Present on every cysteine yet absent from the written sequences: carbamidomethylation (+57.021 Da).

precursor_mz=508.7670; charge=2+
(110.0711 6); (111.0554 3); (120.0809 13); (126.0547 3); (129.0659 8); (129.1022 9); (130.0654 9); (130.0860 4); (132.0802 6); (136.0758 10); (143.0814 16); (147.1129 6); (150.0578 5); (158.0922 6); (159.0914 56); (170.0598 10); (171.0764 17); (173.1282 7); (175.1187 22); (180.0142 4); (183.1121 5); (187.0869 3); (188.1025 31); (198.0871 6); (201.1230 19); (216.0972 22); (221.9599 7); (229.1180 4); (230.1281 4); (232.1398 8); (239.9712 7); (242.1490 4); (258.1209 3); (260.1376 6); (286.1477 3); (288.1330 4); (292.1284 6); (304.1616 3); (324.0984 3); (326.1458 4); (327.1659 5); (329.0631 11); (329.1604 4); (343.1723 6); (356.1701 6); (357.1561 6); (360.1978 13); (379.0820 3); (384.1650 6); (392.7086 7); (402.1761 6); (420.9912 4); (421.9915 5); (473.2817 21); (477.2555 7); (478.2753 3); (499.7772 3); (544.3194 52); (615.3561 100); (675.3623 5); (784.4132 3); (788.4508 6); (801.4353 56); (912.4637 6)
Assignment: NTWAAIQGR - 99%
PTMs: none; Chemical formula: C44H69N15O13; Monoisotopic mass: 1015.5199 Da; Error: -0.5 ppm; Intensity explained: 64%; Backbone bonds with an ion: 7 of 8; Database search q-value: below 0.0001; Observed mass: 1015.519 Da
Fragment assignments:
(110.0711 6) = unassigned; (111.0554 3) = unassigned; (120.0809 13) = unassigned; (126.0547 3) = unassigned; (129.0659 8) = unassigned; (129.1022 9) = unassigned; (130.0654 9) = unassigned; (130.0860 4) = unassigned; (132.0802 6) = unassigned; (136.0758 10) = unassigned; (143.0814 16) = AA internal; (147.1129 6) = unassigned; (150.0578 5) = unassigned; (158.0922 6) = y1-NH3; (159.0914 56) = immonium W; (170.0598 10) = unassigned; (171.0764 17) = unassigned; (173.1282 7) = unassigned; (175.1187 22) = y1; (180.0142 4) = unassigned; (183.1121 5) = unassigned; (187.0869 3) = unassigned; (188.1025 31) = a2; (198.0871 6) = b2-H2O; (201.1230 19) = unassigned; (216.0972 22) = b2; (221.9599 7) = unassigned; (229.1180 4) = unassigned; (230.1281 4) = WA-CO internal; (232.1398 8) = y2; (239.9712 7) = unassigned; (242.1490 4) = IQ internal; (258.1209 3) = WA internal; (260.1376 6) = TW-CO internal; (286.1477 3) = unassigned; (288.1330 4) = TW internal; (292.1284 6) = unassigned; (304.1616 3) = unassigned; (324.0984 3) = unassigned; (326.1458 4) = unassigned; (327.1659 5) = unassigned; (329.0631 11) = unassigned; (329.1604 4) = WAA internal; (343.1723 6) = y3-NH3; (356.1701 6) = unassigned; (357.1561 6) = unassigned; (360.1978 13) = y3; (379.0820 3) = unassigned; (384.1650 6) = b3-H2O; (392.7086 7) = y7-NH3²⁺; (402.1761 6) = b3; (420.9912 4) = unassigned; (421.9915 5) = unassigned; (473.2817 21) = y4; (477.2555 7) = unassigned; (478.2753 3) = unassigned; (499.7772 3) = unassigned; (544.3194 52) = y5; (615.3561 100) = y6; (675.3623 5) = unassigned; (784.4132 3) = y7-NH3; (788.4508 6) = unassigned; (801.4353 56) = y7; (912.4637 6) = unassigned

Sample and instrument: Proteins were cut into peptides with trypsin. The instrument was Q Exactive, and the fragmentation method was HCD.